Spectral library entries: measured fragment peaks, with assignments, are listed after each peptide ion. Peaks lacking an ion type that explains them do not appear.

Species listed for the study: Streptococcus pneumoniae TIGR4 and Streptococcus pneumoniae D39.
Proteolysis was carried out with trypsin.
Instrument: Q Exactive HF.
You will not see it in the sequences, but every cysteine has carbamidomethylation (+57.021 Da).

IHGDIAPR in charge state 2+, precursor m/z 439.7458
#1 m/z 70.066 intensiteit 87.4 (Imm-P)
#2 m/z 86.097 intensiteit 100.0 (Imm-L/I)
#3 m/z 110.071 intensiteit 79.7 (Imm-H)
#4 m/z 112.087 intensiteit 17.9 (Imm-R-NH3)
#5 m/z 175.119 intensiteit 67.6 (y1)
#6 m/z 223.153 intensiteit 26.8 (a2)
#7 m/z 251.150 intensiteit 44.3 (b2)
#8 m/z 255.146 intensiteit 22.0 (y2-NH3)
#9 m/z 383.203 intensiteit 96.0 (y7++)
#10 m/z 456.289 intensiteit 42.5 (y4)
#11 m/z 628.342 intensiteit 37.6 (y6)
Conf.: 98%

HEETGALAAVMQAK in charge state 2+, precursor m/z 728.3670
#1 m/z 110.072 intensiteit 100.0 (Imm-H)
#2 m/z 129.102 intensiteit 18.1 (y1-H2O)
#3 m/z 218.148 intensiteit 27.2 (y2)
#4 m/z 239.113 intensiteit 35.8 (a2)
#5 m/z 249.099 intensiteit 27.2 (b2-H2O)
#6 m/z 267.108 intensiteit 76.7 (b2)
#7 m/z 346.207 intensiteit 20.7 (y3)
#8 m/z 378.144 intensiteit 41.3 (b3-H2O)
#9 m/z 405.191 intensiteit 17.1 (b8++)
#10 m/z 440.705 intensiteit 26.1 (b9++)
#11 m/z 477.249 intensiteit 26.0 (y4)
#12 m/z 625.259 intensiteit 17.4 (b6)
#13 m/z 738.331 intensiteit 23.3 (b7)
#14 m/z 809.390 intensiteit 30.0 (b8)
#15 m/z 880.432 intensiteit 30.0 (b9)
Conf.: 99%

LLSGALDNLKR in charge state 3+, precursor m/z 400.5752
#1 m/z 86.097 intensiteit 100.0 (Imm-L/I)
#2 m/z 117.065 intensiteit 5.8 (internal SG-CO)
#3 m/z 145.061 intensiteit 23.4 (internal SG)
#4 m/z 157.133 intensiteit 5.3 (internal AL-CO)
#5 m/z 173.129 intensiteit 3.7 (internal LS-CO)
#6 m/z 175.119 intensiteit 21.2 (y1)
#7 m/z 185.129 intensiteit 2.2 (internal AL)
#8 m/z 199.180 intensiteit 38.3 (a2)
#9 m/z 201.123 intensiteit 2.4 (internal LS)
#10 m/z 216.097 intensiteit 19.8 (internal SGA)
#11 m/z 227.175 intensiteit 7.6 (b2)
#12 m/z 229.119 intensiteit 2.3 (internal LD)
#13 m/z 265.673 intensiteit 3.5 (y4++)
#14 m/z 303.211 intensiteit 6.6 (y2)
#15 m/z 323.185 intensiteit 5.4 (y5++)
#16 m/z 343.157 intensiteit 2.6 (internal LDN)
#17 m/z 379.728 intensiteit 8.3 (y6++)
#18 m/z 415.246 intensiteit 4.9 (y7++)
#19 m/z 416.291 intensiteit 5.6 (y3)
#20 m/z 443.753 intensiteit 5.6 (y8++)
#21 m/z 487.270 intensiteit 5.5 (y9++)
#22 m/z 513.322 intensiteit 4.7 (y4-NH3)
#23 m/z 530.341 intensiteit 27.4 (y4)
#24 m/z 628.339 intensiteit 9.5 (y5-NH3)
#25 m/z 645.368 intensiteit 43.6 (y5)
#26 m/z 758.456 intensiteit 18.7 (y6)
#27 m/z 829.484 intensiteit 5.3 (y7)
#28 m/z 886.502 intensiteit 3.6 (y8)
Conf.: 99%